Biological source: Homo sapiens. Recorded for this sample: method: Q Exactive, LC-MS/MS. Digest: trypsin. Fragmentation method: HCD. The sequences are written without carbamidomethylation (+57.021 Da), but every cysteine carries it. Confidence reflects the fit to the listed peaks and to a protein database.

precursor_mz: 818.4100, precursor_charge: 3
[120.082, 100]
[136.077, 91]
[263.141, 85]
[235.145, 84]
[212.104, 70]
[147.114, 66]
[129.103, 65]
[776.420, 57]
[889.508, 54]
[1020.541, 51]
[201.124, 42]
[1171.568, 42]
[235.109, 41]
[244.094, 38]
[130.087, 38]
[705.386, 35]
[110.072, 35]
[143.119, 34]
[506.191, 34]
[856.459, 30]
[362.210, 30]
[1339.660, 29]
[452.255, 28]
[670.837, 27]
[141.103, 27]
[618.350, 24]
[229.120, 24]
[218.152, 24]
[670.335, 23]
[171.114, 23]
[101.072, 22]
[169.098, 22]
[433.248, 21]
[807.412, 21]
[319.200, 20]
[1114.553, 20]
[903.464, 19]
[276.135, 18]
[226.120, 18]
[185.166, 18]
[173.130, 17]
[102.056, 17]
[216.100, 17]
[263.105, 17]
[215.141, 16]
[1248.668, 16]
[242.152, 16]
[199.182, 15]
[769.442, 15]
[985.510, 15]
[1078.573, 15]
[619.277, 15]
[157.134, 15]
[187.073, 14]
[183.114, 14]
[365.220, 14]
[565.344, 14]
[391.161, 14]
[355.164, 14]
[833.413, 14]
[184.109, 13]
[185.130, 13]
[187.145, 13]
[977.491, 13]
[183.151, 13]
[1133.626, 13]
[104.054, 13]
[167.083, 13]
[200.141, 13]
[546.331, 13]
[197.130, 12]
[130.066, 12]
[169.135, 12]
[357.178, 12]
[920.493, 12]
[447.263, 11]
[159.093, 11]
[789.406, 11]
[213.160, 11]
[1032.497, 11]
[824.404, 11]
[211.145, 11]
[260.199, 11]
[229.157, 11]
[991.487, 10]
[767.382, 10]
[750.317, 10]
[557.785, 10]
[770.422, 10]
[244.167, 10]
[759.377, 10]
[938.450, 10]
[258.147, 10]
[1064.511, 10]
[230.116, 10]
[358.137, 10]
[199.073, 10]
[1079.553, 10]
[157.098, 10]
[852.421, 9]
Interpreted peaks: 101.072 is imm. Q, 102.056 is imm. E, 120.082 is imm. F, 129.103 is y1-18, 130.087 is y1-17, 136.077 is imm. Y, 147.114 is y1, 183.114 is y3^2+, 200.141 is y2-18, 201.124 is y2-17, 218.152 is y2, 226.120 is int PAG, 235.145 is a2, 263.141 is b2, 355.164 is int PAGE, 357.178 is int LQD, 358.137 is int QDN, 362.210 is b3, 365.220 is y3, 433.248 is b4, 452.255 is y4, 546.331 is b5, 557.785 is y10^2+, 565.344 is y5, 670.335 is y13^2+, 670.837 is y13^2+ isotope, 767.382 is y15-17^2+, 769.442 is y7, 789.406 is b7, 824.404 is y16-17^2+, 856.459 is y8, 903.464 is b8, 985.510 is y9, 1114.553 is b10, 1171.568 is y11, 1339.660 is b13
Sequence: YVVALQDNPNPAGEESGFLSFAK, probability 99%
Theoretical neutral mass: 2452.1911 Da
Error: +7.0 ppm
Matched intensity: 48%
Bonds covered: 17 of 22
Residues the ladder does not order: Y1-V2, Q6-D7, P9-N10, P11-A12, G17-F18